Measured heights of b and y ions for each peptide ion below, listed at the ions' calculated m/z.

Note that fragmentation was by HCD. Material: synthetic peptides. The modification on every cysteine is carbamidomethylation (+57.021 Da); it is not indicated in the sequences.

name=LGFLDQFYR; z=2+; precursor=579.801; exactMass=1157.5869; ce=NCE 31
mz, Intensity, Annotation
728.336, 999, y5
841.420, 629, y6
1045.510, 529, y8
613.309, 390, y4
318.181, 380, b3
988.489, 200, y7
485.251, 170, y3
171.113, 160, b2
175.119, 110, y1
338.182, 110, y2
494.748, 60, y7++
421.214, 40, y6++
431.265, 20, b4
546.292, 20, b5
$$$$

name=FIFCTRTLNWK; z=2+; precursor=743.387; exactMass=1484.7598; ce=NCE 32
mz, Intensity, Annotation
1225.615, 999, y9
613.311, 709, y9++
1153.582, 709, b9
261.160, 548, b2
147.113, 451, y1
333.192, 387, y2
1078.546, 387, y8
669.853, 226, y10++
918.516, 193, y7
447.235, 161, y3
1039.539, 161, b8
1339.662, 161, b10
539.777, 97, y8++
661.367, 97, y5
817.468, 97, y6
408.228, 64, b3
825.408, 64, b6
560.319, 32, y4
577.295, 32, b9++
$$$$

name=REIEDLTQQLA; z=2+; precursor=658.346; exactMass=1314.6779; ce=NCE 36
mz, Intensity, Annotation
643.305, 999, b5
756.389, 579, b6
857.436, 360, b7
985.495, 330, b8
1113.553, 280, b9
528.278, 150, b4
203.139, 140, y2
429.222, 130, b7++
399.235, 70, b3
557.280, 50, b9++
286.151, 40, b2
493.251, 20, b8++
322.156, 10, b5++
331.198, 10, y3
613.822, 10, b10++
$$$$

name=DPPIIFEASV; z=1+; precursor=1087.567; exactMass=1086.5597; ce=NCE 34
mz, Intensity, Annotation
423.224, 999, b4
310.140, 879, b3
536.308, 649, b5
883.456, 420, b8
683.376, 400, b6
812.419, 320, b7
213.087, 270, b2
970.488, 90, b9
665.350, 50, y6
972.540, 50, y9
205.118, 40, y2
552.266, 30, y5
276.155, 20, y3
$$$$

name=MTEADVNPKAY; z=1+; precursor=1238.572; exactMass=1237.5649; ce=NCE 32
mz, Intensity, Annotation
478.266, 999, y4
548.202, 450, b5
592.309, 330, y5
1057.498, 330, b10
381.213, 240, y3
647.271, 190, b6
362.138, 110, b3
761.313, 110, b7
691.377, 90, y6
858.366, 90, b8
433.175, 80, b4
806.404, 70, y7
$$$$

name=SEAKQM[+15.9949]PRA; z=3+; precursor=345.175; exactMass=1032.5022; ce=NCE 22
mz, Intensity, Annotation
409.221, 999, y7++
618.303, 160, y5
217.082, 150, b2
473.742, 110, y8++
373.703, 100, y6++
343.209, 70, y3
490.244, 50, y4
$$$$